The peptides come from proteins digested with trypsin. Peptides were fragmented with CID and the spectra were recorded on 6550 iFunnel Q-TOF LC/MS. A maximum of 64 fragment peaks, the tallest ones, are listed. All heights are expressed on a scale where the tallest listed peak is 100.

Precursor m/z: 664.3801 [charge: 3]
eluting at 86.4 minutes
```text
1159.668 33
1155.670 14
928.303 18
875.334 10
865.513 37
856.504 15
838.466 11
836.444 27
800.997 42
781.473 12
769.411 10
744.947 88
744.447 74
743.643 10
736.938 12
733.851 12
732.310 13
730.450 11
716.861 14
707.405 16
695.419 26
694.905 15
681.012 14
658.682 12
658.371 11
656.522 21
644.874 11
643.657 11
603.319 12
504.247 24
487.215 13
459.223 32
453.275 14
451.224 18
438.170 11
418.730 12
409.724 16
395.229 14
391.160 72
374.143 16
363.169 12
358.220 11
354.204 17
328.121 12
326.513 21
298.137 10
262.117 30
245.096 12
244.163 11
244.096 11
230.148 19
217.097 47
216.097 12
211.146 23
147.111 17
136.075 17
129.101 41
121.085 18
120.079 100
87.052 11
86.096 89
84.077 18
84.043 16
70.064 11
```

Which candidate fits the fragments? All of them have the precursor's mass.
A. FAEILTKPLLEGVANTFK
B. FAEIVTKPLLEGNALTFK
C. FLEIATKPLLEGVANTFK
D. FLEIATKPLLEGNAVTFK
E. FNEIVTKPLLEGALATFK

Best fit: E
Matched fragment ions of the b and y series: 2 for A, 2 for B, 2 for C, 2 for D and 16 for E.

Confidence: high, 99%
Peak annotations:
70.06  Imm-P
84.04  Imm-E-H2O
86.10  Imm-L/I
120.08  Imm-F
129.10  y1-H2O
147.11  y1
230.15  int(TK)
245.10  b2-NH3
262.12  b2
354.20  y7++
363.17  a3
391.16  b3
395.23  y3
409.72  y8-H2O++
418.73  y8++
487.22  b4-NH3
504.25  b4
603.32  b5
658.37  precursor-H2O+++
694.91  y13++
707.41  y7
744.45  y14++
744.95  y14++ isotope
801.00  y15++
836.44  y8
856.50  y16-H2O++
865.51  y16++
1155.67  b10
1159.67  y11